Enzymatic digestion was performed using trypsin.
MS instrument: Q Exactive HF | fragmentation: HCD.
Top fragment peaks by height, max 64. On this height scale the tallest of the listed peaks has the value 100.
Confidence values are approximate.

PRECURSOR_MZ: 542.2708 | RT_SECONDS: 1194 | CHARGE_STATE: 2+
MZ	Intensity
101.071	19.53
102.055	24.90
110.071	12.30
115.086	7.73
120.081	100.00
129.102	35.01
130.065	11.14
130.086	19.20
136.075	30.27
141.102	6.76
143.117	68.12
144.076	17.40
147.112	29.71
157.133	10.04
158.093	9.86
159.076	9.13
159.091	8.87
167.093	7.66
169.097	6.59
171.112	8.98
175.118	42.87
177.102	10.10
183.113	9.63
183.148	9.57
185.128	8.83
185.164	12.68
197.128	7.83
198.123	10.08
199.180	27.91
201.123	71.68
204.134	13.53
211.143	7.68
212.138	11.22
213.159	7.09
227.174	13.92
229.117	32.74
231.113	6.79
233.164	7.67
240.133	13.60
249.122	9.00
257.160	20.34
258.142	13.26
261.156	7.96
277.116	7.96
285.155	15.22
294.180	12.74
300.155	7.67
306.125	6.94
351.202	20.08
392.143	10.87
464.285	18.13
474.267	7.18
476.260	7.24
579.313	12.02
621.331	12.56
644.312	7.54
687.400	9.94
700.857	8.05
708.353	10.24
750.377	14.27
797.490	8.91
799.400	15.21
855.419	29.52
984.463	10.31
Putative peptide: VEFEDLGFK (99%)
PTMs: none | Elemental formula: C51H74N10O16 | Calculated monoisotopic mass: 1082.5284 Da | Error: -1.3 ppm | Bonds covered: 8 of 8 | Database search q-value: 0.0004
Annotated peaks: 120.081 immonium F | 201.123 a2 | 129.102 y1-H2O | 229.117 b2 | 147.112 y1 | 855.419 y7 | 102.055 immonium E | 351.202 y3 | 130.086 y1-NH3 | 464.285 y4 | 294.180 y2 | 579.313 y5 | 392.143 internal-FED | 984.463 y8 | 708.353 y6